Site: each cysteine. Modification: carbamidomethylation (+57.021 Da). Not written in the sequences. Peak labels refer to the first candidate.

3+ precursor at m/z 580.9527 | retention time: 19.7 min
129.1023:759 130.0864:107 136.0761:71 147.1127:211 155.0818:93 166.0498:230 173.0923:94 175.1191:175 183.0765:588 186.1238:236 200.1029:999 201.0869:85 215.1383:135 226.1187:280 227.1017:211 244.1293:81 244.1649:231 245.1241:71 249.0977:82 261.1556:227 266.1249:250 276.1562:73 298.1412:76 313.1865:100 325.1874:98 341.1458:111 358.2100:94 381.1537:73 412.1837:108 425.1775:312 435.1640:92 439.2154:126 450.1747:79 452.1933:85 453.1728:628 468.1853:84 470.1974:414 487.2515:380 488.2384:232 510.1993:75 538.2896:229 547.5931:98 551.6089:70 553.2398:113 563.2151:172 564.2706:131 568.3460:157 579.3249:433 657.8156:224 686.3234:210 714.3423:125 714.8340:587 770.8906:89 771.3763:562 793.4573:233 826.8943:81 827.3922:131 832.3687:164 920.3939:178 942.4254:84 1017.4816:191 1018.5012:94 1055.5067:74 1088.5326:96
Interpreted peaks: 147.1127 -> y1+ +K, 261.1556 -> y2+ +N, 487.2515 -> y4+ +PE, 244.1293 -> y4++, 832.3687 -> y7+ +SEQ(+0.98), 1017.4816 -> y9+ +GK, 657.8156 -> y12++ +PEA, 686.3234 -> y13++ +G, 714.8340 -> y14++ +G, 771.3763 -> y15++ +L, 200.1029 -> b2+ +AQ, 313.1865 -> b3+ +L, 129.1023 -> y1-H2O+, 130.0864 -> y1-NH3+, 826.8943 -> y16-NH3++, 183.0765 -> b2-NH3+, 298.1412 -> internal-PEA, 325.1874 -> internal-LGGP, 341.1458 -> internal-PEN, 827.3922 -> y16-NH3++ isotope
Top candidate: AQLGGPEAGKSEQ(+0.98)PENK (0.95)
Monoisotopic mass: 1739.8326 Da; Bond coverage: 9 of 16; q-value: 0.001; Taxon: Bos taurus

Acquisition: Sample source (organism): Bos taurus. Experimental condition: material: lens cortex (laser capture microdissected). Cleaved with trypsin. Fragmentation was carried out by HCD, with Q Exactive Plus as the instrument.